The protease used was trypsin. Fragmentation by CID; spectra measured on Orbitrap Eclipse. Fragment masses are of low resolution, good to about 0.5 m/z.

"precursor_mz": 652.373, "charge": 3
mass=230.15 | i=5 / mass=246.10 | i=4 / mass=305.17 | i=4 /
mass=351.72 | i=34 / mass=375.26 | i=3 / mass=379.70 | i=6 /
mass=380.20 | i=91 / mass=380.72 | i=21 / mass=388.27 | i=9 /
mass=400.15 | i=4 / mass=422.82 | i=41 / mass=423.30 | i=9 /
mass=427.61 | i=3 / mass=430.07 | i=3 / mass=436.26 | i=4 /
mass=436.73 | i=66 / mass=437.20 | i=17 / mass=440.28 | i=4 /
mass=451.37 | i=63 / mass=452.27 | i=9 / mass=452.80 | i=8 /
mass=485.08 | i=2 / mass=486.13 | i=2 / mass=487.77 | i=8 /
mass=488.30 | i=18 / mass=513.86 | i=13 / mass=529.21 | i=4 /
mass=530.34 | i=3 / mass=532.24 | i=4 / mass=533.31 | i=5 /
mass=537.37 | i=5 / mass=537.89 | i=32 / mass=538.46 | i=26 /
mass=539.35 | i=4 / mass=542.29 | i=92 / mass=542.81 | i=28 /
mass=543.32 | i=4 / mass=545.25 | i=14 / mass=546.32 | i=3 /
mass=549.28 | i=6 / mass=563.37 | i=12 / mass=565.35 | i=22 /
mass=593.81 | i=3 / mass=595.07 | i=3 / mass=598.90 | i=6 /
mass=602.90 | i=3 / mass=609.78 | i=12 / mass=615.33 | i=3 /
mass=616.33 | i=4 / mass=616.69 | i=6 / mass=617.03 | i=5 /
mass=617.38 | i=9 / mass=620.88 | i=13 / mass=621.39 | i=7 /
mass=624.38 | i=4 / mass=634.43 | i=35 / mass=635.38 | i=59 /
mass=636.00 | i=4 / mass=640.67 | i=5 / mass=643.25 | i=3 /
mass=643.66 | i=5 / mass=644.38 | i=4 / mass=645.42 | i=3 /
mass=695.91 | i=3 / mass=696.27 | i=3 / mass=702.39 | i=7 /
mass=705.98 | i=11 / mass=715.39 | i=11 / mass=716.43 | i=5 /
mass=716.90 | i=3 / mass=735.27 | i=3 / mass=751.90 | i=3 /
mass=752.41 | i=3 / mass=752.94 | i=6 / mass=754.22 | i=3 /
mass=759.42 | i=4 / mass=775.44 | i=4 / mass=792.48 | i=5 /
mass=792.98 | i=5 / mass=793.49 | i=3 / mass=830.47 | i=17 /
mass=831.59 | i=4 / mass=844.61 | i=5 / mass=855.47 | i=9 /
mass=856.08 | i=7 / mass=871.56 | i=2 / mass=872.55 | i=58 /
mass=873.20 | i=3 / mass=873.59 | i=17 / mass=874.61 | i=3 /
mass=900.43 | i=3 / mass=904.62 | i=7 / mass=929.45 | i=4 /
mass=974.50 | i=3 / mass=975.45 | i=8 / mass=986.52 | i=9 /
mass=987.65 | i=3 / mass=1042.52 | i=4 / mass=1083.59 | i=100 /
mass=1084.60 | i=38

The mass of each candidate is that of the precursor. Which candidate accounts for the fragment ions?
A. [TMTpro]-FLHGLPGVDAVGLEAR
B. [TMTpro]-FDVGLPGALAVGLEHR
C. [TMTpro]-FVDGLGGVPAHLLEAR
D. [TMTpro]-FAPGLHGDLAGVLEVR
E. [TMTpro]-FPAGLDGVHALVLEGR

A; [TMTpro]-FLHGLPGVDAVGLEAR. The b and y ions that match come to 28 for A, 4 for B, 10 for C, 6 for D and 5 for E.

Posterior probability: 0.99
Interpreted peaks: 246.10 [y2]; 351.72 [b3^2]; 375.26 [y3]; 380.20 [b4^2]; 436.73 [b5^2]; 488.30 [y4]; 513.86 [b7^2]; 537.37 [a2]; 542.29 [y11^2]; 545.25 [y5]; 546.32 [y5 13C]; 563.37 [b8^2]; 565.35 [b2]; 598.90 [y12^2]; 620.88 [b9^2]; 644.38 [y6]; 695.91 [y14^2]; 702.39 [b3]; 705.98 [b11^2]; 715.39 [y7]; 716.43 [y7 13C]; 752.41 [y15^2]; 759.42 [b4]; 830.47 [y8]; 831.59 [y8 13C]; 855.47 [b14^2]; 872.55 [b5]; 929.45 [y9]; 986.52 [y10]; 987.65 [y10 13C]; 1083.59 [y11]; 1084.60 [y11 13C]